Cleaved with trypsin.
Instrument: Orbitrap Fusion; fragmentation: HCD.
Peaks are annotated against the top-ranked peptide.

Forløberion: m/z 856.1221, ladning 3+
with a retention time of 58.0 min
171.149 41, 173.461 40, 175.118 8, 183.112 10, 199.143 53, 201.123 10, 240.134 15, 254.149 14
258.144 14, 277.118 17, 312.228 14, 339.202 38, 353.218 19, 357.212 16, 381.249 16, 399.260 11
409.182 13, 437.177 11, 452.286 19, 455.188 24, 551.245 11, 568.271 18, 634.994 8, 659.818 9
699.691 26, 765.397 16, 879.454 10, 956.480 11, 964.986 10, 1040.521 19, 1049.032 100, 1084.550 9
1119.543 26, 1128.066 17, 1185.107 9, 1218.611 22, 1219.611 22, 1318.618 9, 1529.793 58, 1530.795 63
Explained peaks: [(171.149, "a2"), (183.112, "int. IS-H2O"), (199.143, "b2"), (201.123, "int. IS"), (240.134, "int. APA"), (312.228, "b3"), (381.249, "b4-H2O"), (399.260, "b4"), (452.286, "b5-H2O"), (455.188, "int. PAGND"), (568.271, "int. PAGNDL"), (765.397, "y13++"), (879.454, "y15++"), (956.480, "y17-NH3++"), (964.986, "y17++"), (1040.521, "y19-NH3++"), (1049.032, "y19++"), (1084.550, "y20++"), (1119.543, "y9"), (1128.066, "y21++"), (1218.611, "y10"), (1219.611, "y10 13C"), (1529.793, "y13"), (1530.795, "y13 13C")]
Likeliest peptide: VVISAPAGNDLPTIVFNTNH(+15.99)ETLK
Estimated probability: 0.35
Other candidates: anything else - 0.65
Measured neutral mass: 2565.344 Da